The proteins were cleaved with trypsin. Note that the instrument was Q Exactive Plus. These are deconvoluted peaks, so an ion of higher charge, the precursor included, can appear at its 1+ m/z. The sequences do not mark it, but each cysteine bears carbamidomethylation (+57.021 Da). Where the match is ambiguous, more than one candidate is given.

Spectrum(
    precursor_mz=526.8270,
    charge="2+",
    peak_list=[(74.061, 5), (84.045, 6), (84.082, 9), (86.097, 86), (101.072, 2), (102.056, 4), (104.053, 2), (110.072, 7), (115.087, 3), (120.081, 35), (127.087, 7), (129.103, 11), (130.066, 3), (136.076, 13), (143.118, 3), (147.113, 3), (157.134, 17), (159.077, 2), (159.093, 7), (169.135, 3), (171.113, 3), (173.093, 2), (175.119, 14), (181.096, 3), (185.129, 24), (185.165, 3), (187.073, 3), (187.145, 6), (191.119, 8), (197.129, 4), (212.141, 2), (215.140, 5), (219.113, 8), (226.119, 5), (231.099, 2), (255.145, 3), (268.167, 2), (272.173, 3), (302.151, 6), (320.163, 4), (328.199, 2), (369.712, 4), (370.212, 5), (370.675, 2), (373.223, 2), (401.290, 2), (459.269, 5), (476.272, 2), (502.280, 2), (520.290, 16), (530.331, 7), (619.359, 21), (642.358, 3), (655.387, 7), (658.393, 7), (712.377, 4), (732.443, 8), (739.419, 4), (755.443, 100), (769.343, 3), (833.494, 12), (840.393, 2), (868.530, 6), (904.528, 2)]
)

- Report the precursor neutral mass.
  From (m/z − 1.00728) × 2 we get 1051.639 Da.

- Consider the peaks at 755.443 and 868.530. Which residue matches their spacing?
  The spacing comes out at 113.087. That corresponds to leucine or isoleucine (L/I), residue mass 113.084.

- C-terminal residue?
  The residue is arginine (R).

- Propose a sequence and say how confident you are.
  {"ALIPQELIR": 0.99}

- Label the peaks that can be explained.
  84.045: E-H2O immonium, 86.097: L/I immonium, 101.072: Q immonium, 102.056: E immonium, 157.134: a2, 175.119: y1, 185.129: b2, 226.119: PQ internal, 369.712: y6-NH3^2, 401.290: y3, 530.331: y4, 658.393: y5, 755.443: y6, 868.530: y7

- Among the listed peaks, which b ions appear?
  b2.